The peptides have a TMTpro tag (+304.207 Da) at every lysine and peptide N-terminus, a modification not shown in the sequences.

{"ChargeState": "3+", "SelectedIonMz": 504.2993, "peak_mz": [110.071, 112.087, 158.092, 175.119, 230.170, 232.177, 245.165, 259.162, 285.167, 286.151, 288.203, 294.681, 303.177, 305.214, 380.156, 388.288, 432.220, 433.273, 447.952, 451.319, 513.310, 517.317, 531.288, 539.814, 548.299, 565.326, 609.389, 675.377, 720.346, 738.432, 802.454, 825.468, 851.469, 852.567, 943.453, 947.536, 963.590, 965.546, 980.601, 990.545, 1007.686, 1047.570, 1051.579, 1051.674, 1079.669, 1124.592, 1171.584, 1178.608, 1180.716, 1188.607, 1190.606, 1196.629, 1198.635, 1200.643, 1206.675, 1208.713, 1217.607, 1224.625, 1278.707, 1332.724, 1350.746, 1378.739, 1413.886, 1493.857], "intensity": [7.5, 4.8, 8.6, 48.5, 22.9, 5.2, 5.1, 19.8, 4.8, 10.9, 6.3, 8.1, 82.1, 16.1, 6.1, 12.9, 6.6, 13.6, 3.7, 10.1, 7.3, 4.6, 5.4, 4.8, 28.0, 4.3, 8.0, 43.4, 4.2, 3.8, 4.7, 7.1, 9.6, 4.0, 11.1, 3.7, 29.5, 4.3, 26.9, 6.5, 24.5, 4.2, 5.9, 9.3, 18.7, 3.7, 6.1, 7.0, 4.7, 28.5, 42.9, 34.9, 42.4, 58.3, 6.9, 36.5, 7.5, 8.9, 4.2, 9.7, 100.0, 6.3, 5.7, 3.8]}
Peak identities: 175.119 [y1], 303.177 [y2], 432.220 [y3], 531.288 [y4], 963.590 [y5], 539.814 [y6²⁺], 433.273 [b1], 548.299 [b2], 980.601 [b3], 1079.669 [b4], 1208.713 [b5], 158.092 [y1-NH3], 285.167 [y2-H2O], 286.151 [y2-NH3], 1051.674 [a4], 1180.716 [a5], 112.087 [imm(R-NH3)], 305.214 [whole tag]
Proposed peptide: QDKVEQR (99%)
PTMs: only the fixed ones | Formula: C52[13C]14H113N15[15N]4O20 | Calculated monoisotopic mass: 1509.8760 Da | Mass error: +0.0 ppm | Explained intensity: 36% | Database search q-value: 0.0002

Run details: The sample was taken from Mus musculus. Recorded for this sample: strain: C57BL/6J; genotype: wild type; mixed in run: ages 6, 15, 24 and 30 months. Protein cleavage by trypsin. The mass spectrometer used for acquisition was Orbitrap Fusion Lumos.